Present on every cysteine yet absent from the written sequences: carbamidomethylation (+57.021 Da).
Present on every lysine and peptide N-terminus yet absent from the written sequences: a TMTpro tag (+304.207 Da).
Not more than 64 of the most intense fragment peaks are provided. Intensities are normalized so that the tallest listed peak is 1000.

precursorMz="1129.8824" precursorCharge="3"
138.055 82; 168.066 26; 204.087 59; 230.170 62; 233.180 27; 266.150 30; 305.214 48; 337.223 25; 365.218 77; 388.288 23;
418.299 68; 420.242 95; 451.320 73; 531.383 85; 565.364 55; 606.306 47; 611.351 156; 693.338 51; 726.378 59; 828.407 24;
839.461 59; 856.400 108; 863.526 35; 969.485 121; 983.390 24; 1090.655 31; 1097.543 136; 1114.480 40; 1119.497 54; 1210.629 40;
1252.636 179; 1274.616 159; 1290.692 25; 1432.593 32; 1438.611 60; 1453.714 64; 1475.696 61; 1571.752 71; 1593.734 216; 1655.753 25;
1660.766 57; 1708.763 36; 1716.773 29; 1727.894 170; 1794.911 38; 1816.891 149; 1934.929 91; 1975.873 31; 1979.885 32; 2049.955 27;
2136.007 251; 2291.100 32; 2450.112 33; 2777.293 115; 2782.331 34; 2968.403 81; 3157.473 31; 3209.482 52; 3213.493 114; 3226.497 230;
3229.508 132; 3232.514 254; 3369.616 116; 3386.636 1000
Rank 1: DGESYLQLQDLLDGFDGPCVLDCK and a sodium ion in place of a proton (+21.982 Da), position not fixed by the fragments (highly likely, 90%)
Protein's organism: Rattus norvegicus
Neutral mass: 3386.625 Da
Peak assignments:
b16+ 2136.007
y8+ 1252.636
y2+ 611.351
b13+ 1816.891
b7+ 1097.543
b6+ 969.485
b22+ 2777.293
b5+ 856.400
b1+ 420.242
y14+ 1934.929
y23+ 2968.403
y1+ 451.320
y11+ 1571.752
b10+ 1453.714
y23-H2O++ 1475.696
y4+ 839.461
y3+ 726.378
b4+ 693.338
whole tag 305.214
b3+ 606.306
b8+ 1210.629
y12+ 1708.763
y21+ 2782.331
b19+ 2450.112
y17+ 2291.100
y15+ 2049.955
a5+ 828.407

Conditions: Organism: Rattus norvegicus. Experimental condition: material: hippocampus; time: young adult (8 weeks old at start); tmt mix: ethanol gavage and water gavage rats; fraction: 22. The protease used was trypsin. Tandem mass spectra were obtained on Q Exactive HF.